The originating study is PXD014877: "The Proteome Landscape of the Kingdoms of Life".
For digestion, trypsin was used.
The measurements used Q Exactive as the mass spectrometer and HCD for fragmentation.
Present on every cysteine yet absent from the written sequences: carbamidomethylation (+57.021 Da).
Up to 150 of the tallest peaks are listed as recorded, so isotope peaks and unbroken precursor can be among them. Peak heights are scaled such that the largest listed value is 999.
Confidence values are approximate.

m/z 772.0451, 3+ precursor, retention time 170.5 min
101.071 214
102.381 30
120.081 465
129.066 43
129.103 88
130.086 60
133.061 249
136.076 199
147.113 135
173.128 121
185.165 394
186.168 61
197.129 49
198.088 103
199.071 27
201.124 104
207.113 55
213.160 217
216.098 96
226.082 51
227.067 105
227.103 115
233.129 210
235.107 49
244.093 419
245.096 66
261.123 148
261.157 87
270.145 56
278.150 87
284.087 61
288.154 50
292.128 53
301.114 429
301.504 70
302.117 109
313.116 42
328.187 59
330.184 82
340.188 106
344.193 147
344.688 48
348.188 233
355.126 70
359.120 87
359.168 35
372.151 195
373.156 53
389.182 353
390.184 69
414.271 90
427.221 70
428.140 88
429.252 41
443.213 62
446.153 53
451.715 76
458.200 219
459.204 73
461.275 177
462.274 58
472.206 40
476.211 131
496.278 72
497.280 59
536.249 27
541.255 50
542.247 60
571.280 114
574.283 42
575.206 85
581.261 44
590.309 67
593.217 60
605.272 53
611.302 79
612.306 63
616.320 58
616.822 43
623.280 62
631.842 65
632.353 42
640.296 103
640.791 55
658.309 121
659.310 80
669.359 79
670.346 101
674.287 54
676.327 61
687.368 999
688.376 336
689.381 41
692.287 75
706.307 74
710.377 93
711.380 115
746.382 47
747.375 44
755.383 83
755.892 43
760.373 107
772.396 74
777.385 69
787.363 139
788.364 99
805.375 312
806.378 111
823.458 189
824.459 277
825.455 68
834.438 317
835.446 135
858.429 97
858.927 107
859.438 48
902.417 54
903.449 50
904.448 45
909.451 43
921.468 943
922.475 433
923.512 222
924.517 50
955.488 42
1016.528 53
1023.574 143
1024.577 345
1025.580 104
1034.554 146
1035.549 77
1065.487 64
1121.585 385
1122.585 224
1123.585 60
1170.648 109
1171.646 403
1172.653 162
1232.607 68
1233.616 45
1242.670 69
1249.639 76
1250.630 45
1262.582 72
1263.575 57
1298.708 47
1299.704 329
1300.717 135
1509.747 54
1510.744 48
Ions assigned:
- 147.113: y1+ +K
- 261.157: y2+ +N
- 348.188: y3+ +S
- 461.275: y4+ +L
- 590.309: y5+ +E
- 687.368: y6+ +P
- 344.193: y6++
- 834.438: y7+ +F
- 921.468: y8+ +S
- 1034.554: y9+ +I
- 1121.585: y10+ +S
- 1249.639: y11+ +Q
- 1509.747: y13+ +PY
- 755.383: y13++
- 213.160: b2+ +IV
- 328.187: b3+ +D
- 443.213: b4+ +D
- 571.280: b5+ +Q
- 658.309: b6+ +S
- 805.375: b7+ +F
- 902.417: b8+ +P
- 1065.487: b9+ +Y
- 129.103: y1-H2O+
- 130.086: y1-NH3+
- 669.359: y6-H2O+
- 670.346: y6-NH3+
- 903.449: y8-H2O+
- 1232.607: y11-NH3+
- 616.320: y11-H2O++
- 746.382: y13-H2O++
- 640.296: b6-H2O+
- 787.363: b7-H2O+
- 1262.582: b11-H2O+
- 185.165: a2+
- 173.128: int(SI-CO)
- 198.088: int(QS-H2O)
- 201.124: int(SI)
- 207.113: int(SF-CO)
- 216.098: int(QS)
- 227.103: int(PE)
- 233.129: int(PY-CO)
- 235.107: int(SF)
- 244.093: int(DQ)
- 261.123: int(PY)
- 270.145: int(SIS-H2O)
- 288.154: int(SIS)
- 292.128: int(YQ)
- 340.188: int(PEL)
- 359.120: int(DDQ)
- 389.182: int(PYQ)
- 427.221: int(PELS)
- 446.153: int(DDQS)
- 536.249: int(FPYQ)
- 676.327: int(PYQSIS)
- 101.071: Q immonium
- 120.081: F immonium
- 136.076: Y immonium
- 186.168: a2+ iso1
- 245.096: int(DQ) iso1
- 390.184: int(PYQ) iso1
- 462.274: y4+ iso1
- 616.822: y11-H2O++ iso1
- 659.310: b6+ iso1
- 688.376: y6+ iso1
- 689.381: y6+ iso2
- 755.892: y13++ iso1
- 788.364: b7-H2O+ iso1
- 806.378: b7+ iso1
- 835.446: y7+ iso1
- 904.448: y8-H2O+ iso1
- 922.475: y8+ iso1
- 1035.549: y9+ iso1
- 1122.585: y10+ iso1
- 1123.585: y10+ iso2
- 1233.616: y11-NH3+ iso1
- 1263.575: b11-H2O+ iso1
- 1510.744: y13+ iso1
Proposed peptides:
  IVDDQSFPYQSISFPELSNK: 99%
PTMs: none | Molecular formula: C105H156N24O35 | Precursor mass error: -1.3 ppm | Explained intensity: 61% | Bonds covered: 18 of 19 | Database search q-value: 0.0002 | Measured neutral mass: 2313.113 Da | Termini: one end was not made by the enzyme